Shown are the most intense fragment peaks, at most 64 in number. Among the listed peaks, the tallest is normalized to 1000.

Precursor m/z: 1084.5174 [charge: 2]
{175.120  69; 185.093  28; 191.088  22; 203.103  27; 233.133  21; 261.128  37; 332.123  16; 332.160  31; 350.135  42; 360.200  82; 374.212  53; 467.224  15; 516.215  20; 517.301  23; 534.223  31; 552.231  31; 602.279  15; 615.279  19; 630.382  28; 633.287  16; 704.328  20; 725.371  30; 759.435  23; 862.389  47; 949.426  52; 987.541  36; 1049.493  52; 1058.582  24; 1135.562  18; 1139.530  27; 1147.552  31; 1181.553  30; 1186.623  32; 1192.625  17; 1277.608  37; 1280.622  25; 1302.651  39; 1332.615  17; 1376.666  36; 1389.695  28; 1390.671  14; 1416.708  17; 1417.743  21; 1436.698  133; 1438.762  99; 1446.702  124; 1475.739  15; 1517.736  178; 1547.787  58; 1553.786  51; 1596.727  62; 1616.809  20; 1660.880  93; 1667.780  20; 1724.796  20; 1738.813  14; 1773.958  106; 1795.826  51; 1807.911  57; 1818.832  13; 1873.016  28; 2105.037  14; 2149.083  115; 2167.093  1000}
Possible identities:
1. TTFSDVAGSDEAVEELQEIK: 99%
Mods: none
Molecular formula: C92H146N22O38
Calculated monoisotopic mass: 2167.0168 Da
Intensity explained: 21%
Protein: ATP-dependent zinc metalloprotease FtsH (ftsH1, A0ABY3Z1S7)
Taxon: Streptomyces rimosus
Observed mass: 2167.020 Da
Labelled peaks:
{175.120  69 unassigned; 185.093  28 b2-18; 191.088  22 unassigned; 203.103  27 b2; 233.133  21 unassigned; 261.128  37 unassigned; 332.123  16 internal FSD-18; 332.160  31 b3-18; 350.135  42 internal FSD; 360.200  82 unassigned; 374.212  53 unassigned; 467.224  15 unassigned; 516.215  20 unassigned; 517.301  23 y4; 534.223  31 b5-18; 552.231  31 b5; 602.279  15 unassigned; 615.279  19 unassigned; 630.382  28 y5; 633.287  16 b6-18; 704.328  20 b7-18; 725.371  30 unassigned; 759.435  23 y6; 862.389  47 unassigned; 949.426  52 unassigned; 987.541  36 y8; 1049.493  52 unassigned; 1058.582  24 y9; 1135.562  18 unassigned; 1139.530  27 unassigned; 1147.552  31 unassigned; 1181.553  30 unassigned; 1186.623  32 unassigned; 1192.625  17 unassigned; 1277.608  37 unassigned; 1280.622  25 unassigned; 1302.651  39 y11; 1332.615  17 unassigned; 1376.666  36 unassigned; 1389.695  28 y12; 1390.671  14 unassigned; 1416.708  17 unassigned; 1417.743  21 unassigned; 1436.698  133 unassigned; 1438.762  99 unassigned; 1446.702  124 y13; 1475.739  15 unassigned; 1517.736  178 y14; 1547.787  58 unassigned; 1553.786  51 unassigned; 1596.727  62 unassigned; 1616.809  20 y15; 1660.880  93 unassigned; 1667.780  20 unassigned; 1724.796  20 unassigned; 1738.813  14 unassigned; 1773.958  106 unassigned; 1795.826  51 unassigned; 1807.911  57 unassigned; 1818.832  13 unassigned; 1873.016  28 unassigned; 2105.037  14 unassigned; 2149.083  115 unassigned; 2167.093  1000 unassigned}

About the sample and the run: The analysed material came from Streptomyces rimosus subsp. rimosus. Conditions of this sample: material: cells. The enzyme used for digestion was trypsin. Spectra from Q Exactive HF. Fragment peaks have been charge-reduced to 1+ wherever their charge could be determined.